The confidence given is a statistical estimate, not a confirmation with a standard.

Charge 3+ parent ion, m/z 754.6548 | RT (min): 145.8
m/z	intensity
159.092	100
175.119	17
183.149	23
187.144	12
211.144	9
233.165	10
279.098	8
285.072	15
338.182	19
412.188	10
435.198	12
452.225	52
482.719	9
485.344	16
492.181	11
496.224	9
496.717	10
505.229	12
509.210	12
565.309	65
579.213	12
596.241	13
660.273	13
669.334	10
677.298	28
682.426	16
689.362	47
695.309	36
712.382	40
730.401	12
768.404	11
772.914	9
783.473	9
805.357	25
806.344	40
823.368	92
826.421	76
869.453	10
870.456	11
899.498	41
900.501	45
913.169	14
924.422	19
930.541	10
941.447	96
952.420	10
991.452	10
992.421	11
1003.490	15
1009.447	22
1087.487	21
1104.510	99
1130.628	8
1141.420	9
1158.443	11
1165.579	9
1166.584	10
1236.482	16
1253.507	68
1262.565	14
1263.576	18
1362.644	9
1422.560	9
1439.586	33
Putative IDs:
1. QNHESVQWC[+45.9877]YDNFINYR (confidence 99%)
Modifications: methylthio (MMTS) blocking on C9
Elemental formula: C99H136N28O30S2
Calculated monoisotopic mass: 2260.9419 Da
Precursor mass error: +0.3 ppm
Share of listed intensity explained: 71%
Bonds covered: 13 of 16
Neutral mass: 2260.943 Da
Order not fixed by the main ion series: Q1-E4
Explained peaks: 175.12 y1 | 338.18 y2 | 452.23 y3 | 565.31 y4 | 712.38 y5 | 826.42 y6 | 941.45 y7 | 1104.51 y8 | 1253.51 y9 | 1439.59 y10 | 509.21 b4 | 596.24 b5 | 695.31 b6 | 823.37 b7 | 412.19 b7++ | 1009.45 b8 | 505.23 b8++ | 1158.44 b9 | 435.20 y3-NH3 | 924.42 y7-NH3 | 1087.49 y8-NH3 | 1236.48 y9-NH3 | 1422.56 y10-NH3 | 492.18 b4-NH3 | 579.21 b5-NH3 | 677.30 b6-H2O | 805.36 b7-H2O | 806.34 b7-NH3 | 992.42 b8-NH3 | 496.22 b8-H2O++ | 496.72 b8-NH3++ | 1141.42 b9-NH3 | 279.10 int. YD | 159.09 imm(W)
Likely interfering peptide: GFHVVEVTYDDVPIPNSPFK/3 at m/z 754.05, with 669.33 b6 | 689.36 y6 | 768.40 b7 | 869.45 b8 | 899.50 y8 | 1262.57 b11

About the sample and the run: The sample analysed here came from Mus musculus. Sample details: strain: TSGFP trophoblast stem cell line; material: trophoblast stem cells; genotype: Tbl1x-3xFlag overexpression; treatment: PD0325901; dose: 3 µM; extract: anti-FLAG co-immunoprecipitation of nuclear extract, on-bead digest; method: Orbitrap Fusion Lumos. Proteolytic enzyme: trypsin. Peptide fragmentation: HCD.